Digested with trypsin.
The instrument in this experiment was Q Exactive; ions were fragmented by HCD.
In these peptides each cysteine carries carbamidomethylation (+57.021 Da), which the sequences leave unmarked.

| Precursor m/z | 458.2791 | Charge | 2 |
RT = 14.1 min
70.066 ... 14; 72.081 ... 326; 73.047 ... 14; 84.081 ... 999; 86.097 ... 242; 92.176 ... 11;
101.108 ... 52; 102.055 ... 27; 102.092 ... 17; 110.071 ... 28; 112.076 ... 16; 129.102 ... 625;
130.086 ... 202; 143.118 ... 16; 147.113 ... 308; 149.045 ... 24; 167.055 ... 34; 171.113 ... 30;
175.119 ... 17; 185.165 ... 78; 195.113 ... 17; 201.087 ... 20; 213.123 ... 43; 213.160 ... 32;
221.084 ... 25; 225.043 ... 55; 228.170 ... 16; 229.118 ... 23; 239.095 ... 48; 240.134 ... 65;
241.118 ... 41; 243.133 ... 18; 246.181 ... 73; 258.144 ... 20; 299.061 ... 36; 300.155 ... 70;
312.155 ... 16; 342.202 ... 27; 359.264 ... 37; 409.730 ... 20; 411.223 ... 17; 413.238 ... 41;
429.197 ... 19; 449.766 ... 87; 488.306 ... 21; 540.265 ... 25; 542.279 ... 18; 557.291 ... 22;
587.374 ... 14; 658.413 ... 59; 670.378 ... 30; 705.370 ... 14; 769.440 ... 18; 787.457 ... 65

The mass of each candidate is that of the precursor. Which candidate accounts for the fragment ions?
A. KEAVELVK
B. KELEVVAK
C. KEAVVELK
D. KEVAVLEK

A = KEAVELVK. b and y ions that find a matching peak: 11 for A, 5 for B, 7 for C and 6 for D.

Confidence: 99%
Assignments: 147.11 = y1; 246.18 = y2; 359.26 = y3; 488.31 = y4; 587.37 = y5; 658.41 = y6; 787.46 = y7; 258.14 = b2; 557.29 = b5; 670.38 = b6; 769.44 = b7; 129.10 = y1-H2O; 130.09 = y1-NH3; 228.17 = y2-H2O; 240.13 = b2-H2O; 241.12 = b2-NH3; 312.16 = b3-NH3; 411.22 = b4-NH3; 540.27 = b5-NH3; 101.11 = a1; 449.77 = precursor-NH3^2; 143.12 = int AV-CO; 171.11 = int AV; 185.17 = int LV-CO; 201.09 = int EA; 213.16 = int LV; 229.12 = int VE; 243.13 = int EL; 300.16 = int EAV; 342.20 = int VEL; 413.24 = int AVEL; 429.20 = int EAVE; 72.08 = immonium V; 84.08 = immonium K-NH3; 86.10 = immonium L/I; 102.06 = immonium E